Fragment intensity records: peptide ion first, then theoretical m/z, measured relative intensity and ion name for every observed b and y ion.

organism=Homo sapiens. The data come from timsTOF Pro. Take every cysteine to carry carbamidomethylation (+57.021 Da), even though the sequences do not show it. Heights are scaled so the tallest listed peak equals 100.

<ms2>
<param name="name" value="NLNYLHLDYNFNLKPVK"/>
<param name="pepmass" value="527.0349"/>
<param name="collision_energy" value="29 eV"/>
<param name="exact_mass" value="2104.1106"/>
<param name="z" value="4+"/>
<x>228.134 246.181 342.177 343.234 471.329 584.413 675.874 698.456 704.338 744.404 800.946 845.524 868.468 882.478 1146.558</x>
<int>52 45 40 41 49 41 43 41 100 46 78 29 41 47 42</int>
<annotation>"b_2" "y_2" "b_3" "y_3" "y_4" "y_5" "y_11^2" "y_6" "b_11^2" "y_12^2" "y_13^2" "y_7" "b_7" "y_14^2" "b_9"</annotation>
</ms2>

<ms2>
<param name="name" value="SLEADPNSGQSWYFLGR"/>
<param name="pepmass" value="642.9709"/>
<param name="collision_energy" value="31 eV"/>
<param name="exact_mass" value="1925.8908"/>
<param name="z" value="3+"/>
<x>330.166 345.224 401.203 421.221 492.293 516.230 655.356 727.326 763.855 799.373 814.358 841.436 871.379 928.468 999.438 1056.526 1086.470 1113.548 1200.580 1314.623</x>
<int>63 56 54 55 36 46 100 66 39 31 23 68 42 44 35 50 43 45 30 12</int>
<annotation>"b_3" "y_3" "b_4" "y_6^2" "y_4" "b_5" "y_5" "b_7" "y_13^2" "y_14^2" "b_8" "y_6" "b_9" "y_7" "b_10" "y_8" "b_11" "y_9" "y_10" "y_11"</annotation>
</ms2>

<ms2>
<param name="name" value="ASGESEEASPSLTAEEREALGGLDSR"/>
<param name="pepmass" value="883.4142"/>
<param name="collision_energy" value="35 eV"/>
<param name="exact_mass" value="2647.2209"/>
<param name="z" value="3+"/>
<x>262.151 345.140 377.178 432.173 537.289 547.283 561.215 601.810 604.305 666.331 690.258 701.850 717.389 752.374 761.295 808.916 848.327 852.432 900.958 917.469 944.474 945.380 979.993 1044.514 1073.570 1109.035 1152.551 1245.583 1246.543</x>
<int>36 40 22 40 17 13 56 37 43 69 50 33 46 50 44 45 30 42 100 24 73 14 79 16 36 45 60 29 50</int>
<annotation>"y_2" "b_4" "y_3" "b_5" "y_10^2" "y_5" "b_6" "y_11^2" "y_6" "y_12^2" "b_7" "y_13^2" "y_7" "y_14^2" "b_8" "y_15^2" "b_9" "y_16^2" "y_17^2" "y_9" "y_18^2" "b_10" "y_19^2" "y_20^2" "y_10" "y_21^2" "y_22^2" "y_24^2" "b_13"</annotation>
</ms2>

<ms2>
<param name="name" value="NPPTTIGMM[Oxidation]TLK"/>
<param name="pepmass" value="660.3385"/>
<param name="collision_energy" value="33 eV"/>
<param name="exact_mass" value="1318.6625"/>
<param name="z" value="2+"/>
<x>212.103 309.156 410.203 508.280 511.251 624.335 639.320 696.342 809.426 910.474 1011.521 1108.574</x>
<int>100 69 87 78 84 37 61 78 71 34 49 19</int>
<annotation>"b_2" "b_3" "b_4" "y_4" "b_5" "b_6" "y_5" "y_6" "y_7" "y_8" "y_9" "y_10"</annotation>
</ms2>

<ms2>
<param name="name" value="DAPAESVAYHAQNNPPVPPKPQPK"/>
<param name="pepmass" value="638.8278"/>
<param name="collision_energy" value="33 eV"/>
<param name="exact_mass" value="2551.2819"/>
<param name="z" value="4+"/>
<x>244.166 347.716 396.242 469.277 494.303 542.829 571.236 597.372 677.805 694.425 791.477 890.546 987.599 991.534 1084.651</x>
<int>65 59 100 50 67 49 33 34 37 33 58 30 43 26 21</int>
<annotation>"y_2" "y_6^2" "y_7^2" "y_4" "y_9^2" "y_10^2" "b_6" "y_5" "b_13^2" "y_6" "y_7" "y_8" "y_9" "y_18^2" "y_10"</annotation>
</ms2>

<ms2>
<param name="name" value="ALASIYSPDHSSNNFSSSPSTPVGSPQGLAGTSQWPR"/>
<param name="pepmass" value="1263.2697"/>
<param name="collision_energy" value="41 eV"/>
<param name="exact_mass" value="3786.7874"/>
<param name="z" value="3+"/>
<x>136.589 272.172 458.251 619.345 649.336 706.377 721.363 774.389 819.423 831.411 902.448 961.990 1005.506 1015.532 1049.022 1075.985 1092.538 1174.046 1246.072 1541.716 1585.232 1666.764</x>
<int>9 88 51 100 50 23 90 38 95 39 89 85 82 55 65 34 85 68 70 79 55 66</int>
<annotation>"y_2^2" "y_2" "y_3" "b_6" "y_12^2" "b_7" "y_14^2" "y_6" "y_16^2" "y_7" "y_8" "y_19^2" "y_20^2" "y_9" "y_21^2" "b_21^2" "y_22^2" "b_23^2" "b_25^2" "y_30^2" "y_31^2" "y_32^2"</annotation>
</ms2>